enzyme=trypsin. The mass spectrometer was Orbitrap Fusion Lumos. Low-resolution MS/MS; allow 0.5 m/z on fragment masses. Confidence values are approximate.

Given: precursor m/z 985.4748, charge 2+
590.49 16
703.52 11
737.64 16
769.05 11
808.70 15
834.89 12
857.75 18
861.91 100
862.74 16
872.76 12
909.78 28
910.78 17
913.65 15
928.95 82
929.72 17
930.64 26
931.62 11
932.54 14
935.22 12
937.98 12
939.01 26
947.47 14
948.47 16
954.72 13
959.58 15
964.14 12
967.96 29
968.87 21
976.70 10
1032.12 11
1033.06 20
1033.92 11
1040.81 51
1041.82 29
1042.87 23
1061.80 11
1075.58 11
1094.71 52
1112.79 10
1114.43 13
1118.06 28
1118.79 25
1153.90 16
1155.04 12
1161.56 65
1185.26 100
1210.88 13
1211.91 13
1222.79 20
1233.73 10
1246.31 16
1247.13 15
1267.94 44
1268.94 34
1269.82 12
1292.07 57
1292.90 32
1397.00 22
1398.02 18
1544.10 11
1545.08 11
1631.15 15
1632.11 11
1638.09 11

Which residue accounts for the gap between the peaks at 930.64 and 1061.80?
The residue mass of methionine (M) is 131.04, which matches the gap of 131.16.

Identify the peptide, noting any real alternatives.
NPGASFEGGIMTAFSAVSAR (near certain, 99%)

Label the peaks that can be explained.
y(19)++ at 928.95 | y(10) at 1040.81 | y(13) at 1267.94 | y(13) iso1 at 1268.94 | y(10) iso1 at 1041.82 | y(9) at 909.78 | b(10) at 930.64 | y(14) at 1397.00 | y(14) iso1 at 1398.02 | y(9) iso1 at 910.78 | y(6) at 590.49 | y(11) at 1153.90 | y(7) at 737.64 | y(8) at 808.70 | y(16) at 1631.15 | b(10)-NH3 at 913.65 | y(12) at 1210.88 | y(11) iso1 at 1155.04 | b(17) at 1638.09 | y(16) iso1 at 1632.11 | b(11) at 1061.80 | y(15) at 1544.10 | y(15) iso1 at 1545.08 | b(10) iso1 at 931.62 | b(7) at 703.52 | b(13) at 1233.73 | p-H2O++ at 976.70

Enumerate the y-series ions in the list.
y6, y7, y8, y9, y10, y11, y12, y13, y14, y15, y16 and y19.